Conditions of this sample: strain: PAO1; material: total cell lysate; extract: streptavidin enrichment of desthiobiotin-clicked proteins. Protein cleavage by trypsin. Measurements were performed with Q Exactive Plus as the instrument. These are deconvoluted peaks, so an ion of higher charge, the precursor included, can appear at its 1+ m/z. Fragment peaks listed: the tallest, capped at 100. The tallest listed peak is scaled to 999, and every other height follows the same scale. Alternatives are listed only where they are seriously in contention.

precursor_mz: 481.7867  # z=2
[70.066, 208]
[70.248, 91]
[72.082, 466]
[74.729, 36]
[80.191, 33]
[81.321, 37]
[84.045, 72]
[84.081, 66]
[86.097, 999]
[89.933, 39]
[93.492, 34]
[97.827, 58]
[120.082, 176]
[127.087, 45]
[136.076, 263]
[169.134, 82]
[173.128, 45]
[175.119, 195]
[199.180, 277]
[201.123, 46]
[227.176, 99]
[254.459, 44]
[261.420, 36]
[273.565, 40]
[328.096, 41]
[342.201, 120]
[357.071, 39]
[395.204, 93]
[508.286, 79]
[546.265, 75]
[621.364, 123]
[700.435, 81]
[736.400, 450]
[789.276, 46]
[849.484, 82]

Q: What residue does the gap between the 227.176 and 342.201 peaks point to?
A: Measured gap 115.025 versus residue mass 115.027: a match to aspartate (D).

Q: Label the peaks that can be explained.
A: 175.119 [y1]; 395.204 [y3]; 508.286 [y4]; 736.400 [y6]; 849.484 [y7]; 227.176 [b2]; 342.201 [b3]; 199.180 [a2]; 86.097 [Imm-L/I]; 136.076 [Imm-Y]

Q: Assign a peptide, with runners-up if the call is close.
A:
* LLDLLGYR, 0.99

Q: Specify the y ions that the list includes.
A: y1, y3, y4, y6 and y7.

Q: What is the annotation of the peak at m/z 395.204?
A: That peak, m/z 395.204, is y3: the last 3 residues (GYR), charge 1+.